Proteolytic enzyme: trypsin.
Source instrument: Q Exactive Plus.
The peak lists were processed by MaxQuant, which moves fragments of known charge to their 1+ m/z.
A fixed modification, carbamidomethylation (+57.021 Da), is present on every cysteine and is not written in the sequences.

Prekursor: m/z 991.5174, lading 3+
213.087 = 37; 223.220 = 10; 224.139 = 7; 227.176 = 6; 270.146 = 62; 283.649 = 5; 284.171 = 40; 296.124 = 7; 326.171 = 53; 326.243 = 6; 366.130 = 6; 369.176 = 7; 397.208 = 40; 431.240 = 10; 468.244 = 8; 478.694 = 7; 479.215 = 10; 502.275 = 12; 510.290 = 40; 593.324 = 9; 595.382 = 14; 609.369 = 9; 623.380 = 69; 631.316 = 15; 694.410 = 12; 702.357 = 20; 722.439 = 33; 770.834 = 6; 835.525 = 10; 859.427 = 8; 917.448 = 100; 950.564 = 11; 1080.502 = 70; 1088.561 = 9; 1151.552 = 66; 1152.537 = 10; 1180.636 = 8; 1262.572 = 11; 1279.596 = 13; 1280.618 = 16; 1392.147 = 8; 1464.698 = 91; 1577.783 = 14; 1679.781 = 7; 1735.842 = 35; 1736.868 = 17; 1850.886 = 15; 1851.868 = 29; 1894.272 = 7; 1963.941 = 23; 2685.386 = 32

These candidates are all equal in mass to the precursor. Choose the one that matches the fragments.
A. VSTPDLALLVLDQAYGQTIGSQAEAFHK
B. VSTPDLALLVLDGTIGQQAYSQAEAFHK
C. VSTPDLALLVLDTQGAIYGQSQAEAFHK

B, namely VSTPDLALLVLDGTIGQQAYSQAEAFHK. Counting the matched b and y ions gives 12 for A, 17 for B and 12 for C.

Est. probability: 0.99
Peaks accounted for: 213.087: int(PD), 227.176: int(LL), 270.146: b3-H2O, 284.171: y2, 326.171: int(PDL), 326.243: int(LLV), 397.208: int(PDLA), 431.240: y3, 502.275: y4, 510.290: int(PDLAL), 623.380: int(PDLALL), 631.316: y5, 702.357: y6, 859.427: y16-H2O(2+), 917.448: y8, 1080.502: y9, 1088.561: y20(2+), 1151.552: y10, 1180.636: y22(2+), 1262.572: y11-NH3, 1279.596: y11, 1464.698: y13, 1577.783: y14, 1735.842: y16, 1850.886: y17, 1963.941: y18, 2685.386: y25